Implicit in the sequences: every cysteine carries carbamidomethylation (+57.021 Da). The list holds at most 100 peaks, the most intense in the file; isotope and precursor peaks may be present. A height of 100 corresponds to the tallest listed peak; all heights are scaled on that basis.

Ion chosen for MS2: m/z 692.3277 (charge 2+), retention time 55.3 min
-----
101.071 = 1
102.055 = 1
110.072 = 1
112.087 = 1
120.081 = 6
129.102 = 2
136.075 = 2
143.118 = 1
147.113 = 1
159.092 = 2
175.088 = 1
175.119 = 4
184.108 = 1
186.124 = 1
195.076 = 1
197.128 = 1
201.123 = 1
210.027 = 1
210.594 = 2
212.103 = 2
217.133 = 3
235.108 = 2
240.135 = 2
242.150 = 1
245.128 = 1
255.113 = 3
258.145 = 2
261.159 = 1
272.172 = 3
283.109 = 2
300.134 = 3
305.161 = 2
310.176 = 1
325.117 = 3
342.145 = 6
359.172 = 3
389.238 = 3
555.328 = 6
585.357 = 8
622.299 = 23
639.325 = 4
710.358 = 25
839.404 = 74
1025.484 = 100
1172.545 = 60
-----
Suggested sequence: NPFWEAW[+31.9898]VFR
Est. probability: 0.90
Runners-up: none in contention
Calculated mass: 1382.6408 Da
Precursor error: +0.1 ppm
Bonds covered: 6 of 9
From protein: Uncharacterized protein (PPAR00522_LOCUS54, A0A7S0Y945)
Precursor neutral mass: 1382.641 Da
Interpreted peaks:
102.055 → immonium E
112.087 → immonium R-NH3
120.081 → immonium F
159.092 → immonium W
175.119 → y1
184.108 → a2
195.076 → b2-NH3
212.103 → b2
217.133 → internal PF-CO
245.128 → internal PF
305.161 → y2-NH3
342.145 → b3-NH3
359.172 → b3
622.299 → y4-NH3
639.325 → y4
710.358 → y5
839.404 → y6
1025.484 → y7
1172.545 → y8

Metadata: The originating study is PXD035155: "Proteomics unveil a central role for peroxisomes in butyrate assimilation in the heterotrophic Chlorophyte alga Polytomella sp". Source species: Polytomella sp. SAG 198.80. Sample details: strain: SAG 198.80; material: cells; medium: HAP medium with acetate (1 gC/L); time: exponential growth phase. The protein sample was treated with trypsin for digestion. Acquired on Q Exactive HF.